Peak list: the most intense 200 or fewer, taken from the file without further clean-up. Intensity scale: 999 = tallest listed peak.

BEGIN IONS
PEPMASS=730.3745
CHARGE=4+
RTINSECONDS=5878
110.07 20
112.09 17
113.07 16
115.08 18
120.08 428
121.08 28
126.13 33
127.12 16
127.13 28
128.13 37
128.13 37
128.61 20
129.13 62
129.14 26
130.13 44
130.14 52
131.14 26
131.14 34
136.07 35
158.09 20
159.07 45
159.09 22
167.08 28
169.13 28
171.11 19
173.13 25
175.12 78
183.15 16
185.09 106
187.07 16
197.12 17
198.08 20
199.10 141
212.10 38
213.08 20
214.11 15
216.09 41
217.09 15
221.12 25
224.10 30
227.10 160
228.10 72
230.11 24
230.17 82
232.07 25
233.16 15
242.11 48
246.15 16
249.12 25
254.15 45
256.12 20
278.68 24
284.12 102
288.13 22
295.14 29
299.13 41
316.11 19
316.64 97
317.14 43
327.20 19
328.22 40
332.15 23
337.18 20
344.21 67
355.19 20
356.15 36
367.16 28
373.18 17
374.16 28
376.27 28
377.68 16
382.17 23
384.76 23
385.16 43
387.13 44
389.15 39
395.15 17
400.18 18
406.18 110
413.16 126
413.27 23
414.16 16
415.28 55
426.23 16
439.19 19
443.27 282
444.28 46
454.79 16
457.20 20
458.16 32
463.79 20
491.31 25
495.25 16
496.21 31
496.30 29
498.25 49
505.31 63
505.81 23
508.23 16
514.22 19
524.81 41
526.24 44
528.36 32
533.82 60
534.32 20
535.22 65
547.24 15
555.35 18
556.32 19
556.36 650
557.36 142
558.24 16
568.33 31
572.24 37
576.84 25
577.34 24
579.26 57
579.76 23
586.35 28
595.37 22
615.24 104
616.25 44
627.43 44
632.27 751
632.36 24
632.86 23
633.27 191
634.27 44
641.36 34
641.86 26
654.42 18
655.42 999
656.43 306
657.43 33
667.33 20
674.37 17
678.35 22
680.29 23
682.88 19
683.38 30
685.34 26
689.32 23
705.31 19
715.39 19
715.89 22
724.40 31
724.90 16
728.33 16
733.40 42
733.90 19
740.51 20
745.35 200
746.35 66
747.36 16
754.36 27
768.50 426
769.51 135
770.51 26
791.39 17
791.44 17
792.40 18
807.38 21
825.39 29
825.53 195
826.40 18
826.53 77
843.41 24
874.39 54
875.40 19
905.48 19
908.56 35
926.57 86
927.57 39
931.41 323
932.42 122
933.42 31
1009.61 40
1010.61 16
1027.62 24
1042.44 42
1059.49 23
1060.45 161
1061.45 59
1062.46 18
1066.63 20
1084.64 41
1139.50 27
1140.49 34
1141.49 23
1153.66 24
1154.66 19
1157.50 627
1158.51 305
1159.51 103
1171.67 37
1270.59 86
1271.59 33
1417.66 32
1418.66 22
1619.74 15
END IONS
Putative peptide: (+229.16)-NVLVIGTTGSQTTFLPEGELPEC(+57.02)AR
How sure: almost certain
PTMs: a TMT 6/10/11-plex tag on the N-terminus and carbamidomethylation on C23 | Formula: C124[13C]4H209N32[15N]O42S | Calculated monoisotopic mass: 2917.5058 Da | Bonds covered: 23 of 24 | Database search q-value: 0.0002 | Protein match: Protein DDI1 homolog 2 (Ddi2, A2ADY9) | Location: 339-363 | Organism: Mus musculus | Neutral mass: 2917.469 Da
Interpreted peaks: 655.42 is b4 | 632.27 is y5 | 556.36 is b3 | 1157.50 is y10 | 120.08 is F immonium | 768.50 is b5 | 931.41 is y8 | 656.43 is b4 isotope | 1158.51 is y10 isotope | 443.27 is b2 | 745.35 is y6 | 825.53 is b6 | 633.27 is y5 isotope | 1060.45 is y9 | 227.10 is internal-PE | 557.36 is b3 isotope | 199.10 is internal-PE-CO | 769.51 is b5 isotope | 413.16 is internal-PEGE | 932.42 is y8 isotope | 406.18 is y3 | 615.24 is y5-NH3 | 1159.51 is y10 2nd isotope | 284.12 is internal-PEG | 316.64 is y5(2+) | 1270.59 is y11 | 926.57 is b7 | 230.17 is cleaved tag | 175.12 is y1 | 826.53 is b6 isotope | 344.21 is b1 | 746.35 is y6 isotope | 535.22 is y4 | 129.13 is tag reporter | 1061.45 is y9 isotope | 579.26 is y10(2+) | 415.28 is a2 | 874.39 is y7 | 130.14 is tag reporter | 444.28 is b2 isotope | 159.07 is internal-GT | 387.13 is internal-PEC(+57.02) | 616.25 is y5-NH3 isotope | 526.24 is internal-PEGEL | 627.43 is a4 | 634.27 is y5 2nd isotope | 130.13 is tag reporter | 317.14 is internal-SQT | 1042.44 is y9-H2O | 1084.64 is b9 | 216.09 is internal-SQ | 299.13 is internal-SQT-H2O | 1009.61 is b8-H2O | 389.15 is y3-NH3 | 927.57 is b7 isotope | 212.10 is internal-QT-H2O | 128.13 is tag reporter | 128.13 is tag reporter | 1171.67 is b10 | 908.56 is b7-H2O | 1140.49 is y10-NH3 | 131.14 is tag reporter | 657.43 is b4 2nd isotope | 1271.59 is y11 isotope | 126.13 is tag reporter | 528.36 is a3 | 458.16 is internal-PEC(+57.02)A | 1417.66 is y12 | 933.42 is y8 2nd isotope | 127.13 is tag reporter | 374.16 is internal-TGSQ | 121.08 is F immonium isotope | 1139.50 is y10-H2O | 770.51 is b5 2nd isotope | 131.14 is tag reporter | 129.14 is tag reporter | 221.12 is internal-TF-CO | 232.07 is internal-C(+57.02)A | 249.12 is internal-TF | 1153.66 is b10-H2O | 230.11 is internal-QT | 1027.62 is b8 | 1141.49 is y10-NH3 isotope | 579.76 is y10(2+) isotope | 1418.66 is y12 isotope | 1066.63 is b9-H2O | 158.09 is y1-NH3 | 740.51 is a5 | 198.08 is internal-SQ-H2O | 875.40 is y7 isotope | 1154.66 is b10-H2O isotope | 316.11 is internal-EGE | 171.11 is internal-IG | 1062.46 is y9 2nd isotope | 112.09 is R-NH3 immonium | 373.18 is y6(2+) | 747.36 is y6 2nd isotope | 728.33 is y6-NH3 | 127.12 is tag reporter | 1010.61 is b8-H2O isotope | 246.15 is y2 | 414.16 is internal-PEGE isotope | 187.07 is internal-EG | 1619.74 is y14

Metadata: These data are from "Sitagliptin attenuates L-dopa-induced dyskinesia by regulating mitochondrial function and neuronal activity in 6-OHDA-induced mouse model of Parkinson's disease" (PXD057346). Species of origin: Mus musculus. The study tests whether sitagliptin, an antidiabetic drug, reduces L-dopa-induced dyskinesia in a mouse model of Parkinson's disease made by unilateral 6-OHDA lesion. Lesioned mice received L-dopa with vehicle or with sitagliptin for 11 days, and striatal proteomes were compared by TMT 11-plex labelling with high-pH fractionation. Conditions of this sample: run type: fraction series; material: striatum; mixed conditions: vehicle + L-dopa and sitagliptin + L-dopa; fraction: fraction 03. Cleavage enzyme: trypsin. Spectra from Orbitrap Exploris 240, fragmentation method HCD.